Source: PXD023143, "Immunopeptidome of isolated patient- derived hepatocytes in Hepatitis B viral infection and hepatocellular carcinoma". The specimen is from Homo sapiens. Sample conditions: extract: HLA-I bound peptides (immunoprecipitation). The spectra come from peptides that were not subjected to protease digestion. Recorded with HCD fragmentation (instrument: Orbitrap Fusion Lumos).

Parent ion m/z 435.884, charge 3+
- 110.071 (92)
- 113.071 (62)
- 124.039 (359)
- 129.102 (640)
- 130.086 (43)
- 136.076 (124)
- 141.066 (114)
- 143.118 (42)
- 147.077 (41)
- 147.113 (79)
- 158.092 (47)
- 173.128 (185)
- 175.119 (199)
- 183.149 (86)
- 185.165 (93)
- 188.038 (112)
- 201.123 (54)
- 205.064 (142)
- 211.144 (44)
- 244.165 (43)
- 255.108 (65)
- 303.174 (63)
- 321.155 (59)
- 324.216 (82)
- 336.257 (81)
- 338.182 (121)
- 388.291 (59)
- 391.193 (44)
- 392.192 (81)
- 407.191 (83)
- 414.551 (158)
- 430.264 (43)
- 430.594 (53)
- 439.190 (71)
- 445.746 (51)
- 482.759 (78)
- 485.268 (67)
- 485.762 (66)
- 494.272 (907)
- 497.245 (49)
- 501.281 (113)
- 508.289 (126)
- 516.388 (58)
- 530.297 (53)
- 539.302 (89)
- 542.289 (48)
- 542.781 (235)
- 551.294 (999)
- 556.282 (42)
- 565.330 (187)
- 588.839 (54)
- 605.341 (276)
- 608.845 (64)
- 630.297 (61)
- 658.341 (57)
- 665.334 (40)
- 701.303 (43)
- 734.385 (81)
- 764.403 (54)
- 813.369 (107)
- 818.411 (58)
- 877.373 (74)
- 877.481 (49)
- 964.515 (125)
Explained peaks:
136.076: Y immonium
141.066: b2-CH4SO
158.092: y1-NH3
175.119: y1
205.064: b2
255.108: b3-CH4SO
303.174: y5++
321.155: y2-NH3
338.182: y2
414.551: precursor-CH4SO+++
445.746: y7++
485.268: y8-H2O++
485.762: y8-NH3++
494.272: y8++
497.245: int. NPRE
508.289: y4
542.289: y9-H2O++
542.781: y9-NH3++
551.294: y9++
605.341: y5
701.303: b6
734.385: y6
Matches: {"GM[Oxidation]NPREPAVYR": 0.99}
Modifications: oxidation on M2; Molecular formula: C55H88N18O17S; Share of listed intensity explained: 51%; Backbone bonds with an ion: 8 of 10; Protein's organism: Homo sapiens; Residues the ladder does not order: G1-M2, A8-V9